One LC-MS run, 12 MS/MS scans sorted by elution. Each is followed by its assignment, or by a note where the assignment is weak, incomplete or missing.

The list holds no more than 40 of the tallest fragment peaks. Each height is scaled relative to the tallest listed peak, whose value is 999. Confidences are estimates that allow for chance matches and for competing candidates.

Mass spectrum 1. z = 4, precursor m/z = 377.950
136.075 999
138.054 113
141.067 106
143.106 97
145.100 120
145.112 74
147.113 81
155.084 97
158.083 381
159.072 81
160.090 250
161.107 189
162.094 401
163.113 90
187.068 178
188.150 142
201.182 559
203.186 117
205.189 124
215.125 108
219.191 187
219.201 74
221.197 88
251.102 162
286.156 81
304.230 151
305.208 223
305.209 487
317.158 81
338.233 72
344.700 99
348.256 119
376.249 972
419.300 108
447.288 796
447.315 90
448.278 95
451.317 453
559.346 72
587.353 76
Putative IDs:
#1 (itraq8)-AAM(ox)GEDYK(itraq8) (90%)
Calculated mass: 1507.7802 Da; Intensity explained: 39%; Backbone bonds with an ion: 3 of 7; Source protein: Tryptophan--tRNA ligase, cytoplasmic (WARS1, A0ABI7XNA1)
Interpreted peaks: imm(Y) (136.08); a1 (348.26); b1 (376.25); a2 (419.30); b2 (447.29); y1 (451.32)

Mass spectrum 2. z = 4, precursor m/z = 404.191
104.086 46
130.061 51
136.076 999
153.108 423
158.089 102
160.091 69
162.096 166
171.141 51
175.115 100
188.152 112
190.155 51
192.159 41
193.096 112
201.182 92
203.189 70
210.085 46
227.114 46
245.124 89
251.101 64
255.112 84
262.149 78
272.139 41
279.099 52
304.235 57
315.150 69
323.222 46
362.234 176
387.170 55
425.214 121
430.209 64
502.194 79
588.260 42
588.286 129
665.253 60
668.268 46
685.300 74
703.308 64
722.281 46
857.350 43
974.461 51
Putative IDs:
#1 (itraq8)-GYDDRDYYSR (99%)
Calculated mass: 1612.7425 Da; Intensity explained: 46%; Backbone bonds with an ion: 6 of 9; Source protein: RRM domain-containing protein (TRA2B, A0ABI8A1B8)
Interpreted peaks: imm(Y) (136.08); y2-NH3 (245.12); y2 (262.15); internal YD (279.10); b1 (362.23); y3 (425.21); y6^2 (430.21); internal DDRD (502.19); y4 (588.29); y5-H2O (685.30); y5 (703.31)

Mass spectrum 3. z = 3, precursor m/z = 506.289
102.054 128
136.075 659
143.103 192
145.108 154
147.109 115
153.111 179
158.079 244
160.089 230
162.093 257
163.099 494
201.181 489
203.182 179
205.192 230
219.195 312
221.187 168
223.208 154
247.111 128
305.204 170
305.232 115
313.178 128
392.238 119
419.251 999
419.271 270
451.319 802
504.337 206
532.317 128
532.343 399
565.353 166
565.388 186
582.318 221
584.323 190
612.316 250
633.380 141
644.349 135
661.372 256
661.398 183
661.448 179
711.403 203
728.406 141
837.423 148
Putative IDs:
#1 (itraq8)-NLEQYNK(itraq8) (95%)
Calculated mass: 1515.8507 Da; Intensity explained: 42%; Backbone bonds with an ion: 6 of 6; Source protein: Structural maintenance of chromosomes protein (SMC3, A0ABI7W0R9)
Interpreted peaks: imm(E) (102.05); imm(Y) (136.08); b1 (419.25); y1 (451.32); a2 (504.34); b2 (532.34); y2 (565.35); a3 (633.38); b3-NH3 (644.35); b3 (661.37); y3-NH3 (711.40); y3 (728.41)

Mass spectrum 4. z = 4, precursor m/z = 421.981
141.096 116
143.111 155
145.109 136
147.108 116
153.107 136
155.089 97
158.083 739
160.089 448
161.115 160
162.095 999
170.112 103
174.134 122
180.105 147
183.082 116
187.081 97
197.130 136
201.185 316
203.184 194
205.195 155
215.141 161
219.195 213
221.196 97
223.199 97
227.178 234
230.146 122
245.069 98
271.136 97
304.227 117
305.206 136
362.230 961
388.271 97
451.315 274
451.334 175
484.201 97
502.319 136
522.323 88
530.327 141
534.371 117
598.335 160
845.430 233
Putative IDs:
#1 (itraq8)-GPAEADELM(ox)K(itraq8) (90%)
Calculated mass: 1683.8963 Da; Intensity explained: 19%; Backbone bonds with an ion: 4 of 9; Source protein: Glucose-6-phosphate 1-dehydrogenase (G6PD, A0ABI7VT67)
Interpreted peaks: b1 (362.23); y1 (451.32); b3 (530.33); b6 (845.43)

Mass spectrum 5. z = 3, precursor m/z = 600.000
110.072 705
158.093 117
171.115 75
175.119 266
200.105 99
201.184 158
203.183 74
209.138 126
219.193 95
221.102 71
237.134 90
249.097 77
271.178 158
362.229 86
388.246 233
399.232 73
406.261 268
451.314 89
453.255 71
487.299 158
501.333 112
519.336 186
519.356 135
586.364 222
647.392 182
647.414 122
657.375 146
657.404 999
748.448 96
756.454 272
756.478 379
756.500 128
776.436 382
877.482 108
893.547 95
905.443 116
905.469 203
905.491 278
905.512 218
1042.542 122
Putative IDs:
#1 (itraq8)-TLQEEHVAVAQLR (99%)
Calculated mass: 1797.0052 Da; Intensity explained: 68%; Backbone bonds with an ion: 10 of 12; Source protein: Plectin (PYGM, A0ABI7VTX6)
Interpreted peaks: imm(H) (110.07); y1-NH3 (158.09); internal VA (171.12); y1 (175.12); internal AQ (200.11); internal HV-CO (209.14); internal HV (237.13); y2-NH3 (271.18); y3-NH3 (399.23); b1 (406.26); y4 (487.30); b2-H2O (501.33); b2 (519.34); y5 (586.36); b3 (647.39); y6 (657.40); a4 (748.45); y7 (756.48); b4 (776.44); y8 (893.55); b5 (905.49); b6 (1042.54)

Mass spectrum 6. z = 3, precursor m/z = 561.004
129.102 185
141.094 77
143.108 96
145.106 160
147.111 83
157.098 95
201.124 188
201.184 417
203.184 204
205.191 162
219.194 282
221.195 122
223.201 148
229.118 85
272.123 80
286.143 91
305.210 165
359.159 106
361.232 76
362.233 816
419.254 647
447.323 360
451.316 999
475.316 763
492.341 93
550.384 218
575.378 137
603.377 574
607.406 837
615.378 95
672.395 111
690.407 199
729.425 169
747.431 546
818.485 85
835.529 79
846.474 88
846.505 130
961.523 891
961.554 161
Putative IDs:
#1 (itraq8)-GLQSGVDIGVK(itraq8) (99%)
Calculated mass: 1680.0031 Da; Intensity explained: 69%; Backbone bonds with an ion: 9 of 10; Source protein: Calponin (CNN2, A0ABI8A920)
Interpreted peaks: internal GV-CO (129.10); internal GV (157.10); internal DI-CO (201.12); internal DI (229.12); internal GVD (272.12); intact tag (305.21); b1 (362.23); a2 (447.32); y1 (451.32); b2 (475.32); y2 (550.38); a3 (575.38); b3 (603.38); y3 (607.41); b4-H2O (672.40); b4 (690.41); b5-H2O (729.43); b5 (747.43); y5-NH3 (818.49); b7 (961.52)

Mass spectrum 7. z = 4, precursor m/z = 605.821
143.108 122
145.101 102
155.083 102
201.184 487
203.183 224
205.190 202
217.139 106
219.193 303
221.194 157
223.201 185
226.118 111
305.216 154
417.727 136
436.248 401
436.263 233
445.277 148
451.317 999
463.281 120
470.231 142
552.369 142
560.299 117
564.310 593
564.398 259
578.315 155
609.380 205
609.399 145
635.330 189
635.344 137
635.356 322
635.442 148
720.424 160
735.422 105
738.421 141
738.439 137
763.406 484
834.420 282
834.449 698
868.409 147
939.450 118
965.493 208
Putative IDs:
#1 (itraq8)-GTM(ox)GSNALSFSSGGGPGAIK(itraq8) (90%)
Calculated mass: 2419.2627 Da; Intensity explained: 22%; Backbone bonds with an ion: 6 of 19; Source protein: Keratin, type II cytoskeletal 7 (KRT7, A0ABI8AL73)
Interpreted peaks: internal PGA (226.12); b2-H2O (445.28); y1 (451.32); b2 (463.28); y2 (564.40); y3 (635.44); b6 (868.41); b7 (939.45)

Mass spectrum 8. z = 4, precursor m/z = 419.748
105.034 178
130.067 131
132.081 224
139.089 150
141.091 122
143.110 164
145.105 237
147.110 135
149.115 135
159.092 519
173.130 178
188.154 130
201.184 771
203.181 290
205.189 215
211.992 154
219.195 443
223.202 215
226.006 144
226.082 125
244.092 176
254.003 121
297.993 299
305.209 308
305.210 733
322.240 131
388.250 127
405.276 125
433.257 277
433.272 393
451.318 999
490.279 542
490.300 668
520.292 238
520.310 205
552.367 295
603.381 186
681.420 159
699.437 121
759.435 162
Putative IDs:
#1 (itraq8)-QGLSSSIFTK(itraq8) (99%)
Calculated mass: 1674.9766 Da; Intensity explained: 28%; Backbone bonds with an ion: 6 of 9; Source protein: aldehyde dehydrogenase (NAD(+)) (ALDH7A1, A0ABI7ZYH5)
Interpreted peaks: a1 (405.28); b1 (433.27); y1 (451.32); b2 (490.30); y2 (552.37); b3 (603.38); y3-H2O (681.42); y3 (699.44); b5-H2O (759.44)

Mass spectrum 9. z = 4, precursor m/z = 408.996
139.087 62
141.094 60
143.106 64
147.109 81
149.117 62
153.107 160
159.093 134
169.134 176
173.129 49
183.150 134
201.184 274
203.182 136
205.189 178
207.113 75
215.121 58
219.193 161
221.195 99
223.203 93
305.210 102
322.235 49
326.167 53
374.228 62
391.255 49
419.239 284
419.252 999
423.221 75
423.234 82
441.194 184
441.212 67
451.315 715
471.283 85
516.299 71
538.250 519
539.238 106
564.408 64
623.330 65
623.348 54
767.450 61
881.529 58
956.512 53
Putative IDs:
#1 (itraq8)-NPPIDDLIK(itraq8) (99%)
Calculated mass: 1631.9708 Da; Intensity explained: 49%; Backbone bonds with an ion: 5 of 8
Interpreted peaks: intact tag (305.21); internal PID (326.17); a1 (391.26); b1 (419.25); internal PPID (423.22); internal PIDD (441.19); y1 (451.32); b2 (516.30); internal PPIDD (538.25); y2 (564.41); b6 (956.51)

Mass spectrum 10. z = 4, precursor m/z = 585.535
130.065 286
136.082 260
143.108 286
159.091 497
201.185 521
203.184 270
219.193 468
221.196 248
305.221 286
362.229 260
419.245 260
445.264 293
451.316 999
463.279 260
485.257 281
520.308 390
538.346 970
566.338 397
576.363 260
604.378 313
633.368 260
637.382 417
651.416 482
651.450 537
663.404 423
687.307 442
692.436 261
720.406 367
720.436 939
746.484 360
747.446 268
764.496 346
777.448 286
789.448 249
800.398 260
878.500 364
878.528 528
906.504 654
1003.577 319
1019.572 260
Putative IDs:
#1 (itraq8)-AFTHTAQYDEAISDYFR (60%)
Interpreted peaks: y3 (485.26); y5 (687.31); y6 (800.40)

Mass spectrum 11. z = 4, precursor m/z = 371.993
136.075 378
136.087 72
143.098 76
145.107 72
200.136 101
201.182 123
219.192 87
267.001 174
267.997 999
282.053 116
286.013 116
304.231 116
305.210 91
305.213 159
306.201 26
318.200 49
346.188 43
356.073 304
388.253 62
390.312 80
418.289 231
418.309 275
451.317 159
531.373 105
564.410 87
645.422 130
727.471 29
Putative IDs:
#1 (itraq8)-LLNLYIK(itraq8) (99%)
Calculated mass: 1483.9588 Da; Intensity explained: 30%; Backbone bonds with an ion: 6 of 6
Interpreted peaks: imm(Y) (136.08); intact tag (305.21); b1 (418.29); y1 (451.32); b2 (531.37); y2 (564.41); b3 (645.42); y3 (727.47)

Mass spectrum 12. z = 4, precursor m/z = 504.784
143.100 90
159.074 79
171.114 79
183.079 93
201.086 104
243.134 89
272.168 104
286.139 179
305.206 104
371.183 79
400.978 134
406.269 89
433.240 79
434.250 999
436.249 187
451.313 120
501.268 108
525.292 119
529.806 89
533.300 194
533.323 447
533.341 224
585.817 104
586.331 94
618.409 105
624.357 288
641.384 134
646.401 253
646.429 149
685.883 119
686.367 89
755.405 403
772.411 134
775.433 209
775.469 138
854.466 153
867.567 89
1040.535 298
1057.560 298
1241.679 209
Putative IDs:
#1 (itraq8)-EVLEALGEVMVNRPR (99%)
Calculated mass: 2015.1140 Da; Intensity explained: 68%; Backbone bonds with an ion: 10 of 14; Source protein: ABC transporter domain-containing protein (ABCF1, A0ABI7ZVV5)
Interpreted peaks: internal EA (201.09); internal LE (243.13); y2 (272.17); internal GEV (286.14); b1 (434.25); y7^2 (436.25); y4-NH3 (525.29); b2 (533.32); y10^2 (585.82); a3 (618.41); y5-NH3 (624.36); y5 (641.38); b3 (646.40); y6-NH3 (755.41); y6 (772.41); b4 (775.43); y7-NH3 (854.47); y9-NH3 (1040.54); y9 (1057.56); y11 (1241.68)

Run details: Sample species: Felis catus. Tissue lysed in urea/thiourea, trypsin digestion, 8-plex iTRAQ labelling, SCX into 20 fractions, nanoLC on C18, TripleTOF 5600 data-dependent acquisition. Experimental condition: time: 7 days post-infection. Enzyme: trypsin. The mass spectrometer was TripleTOF 5600.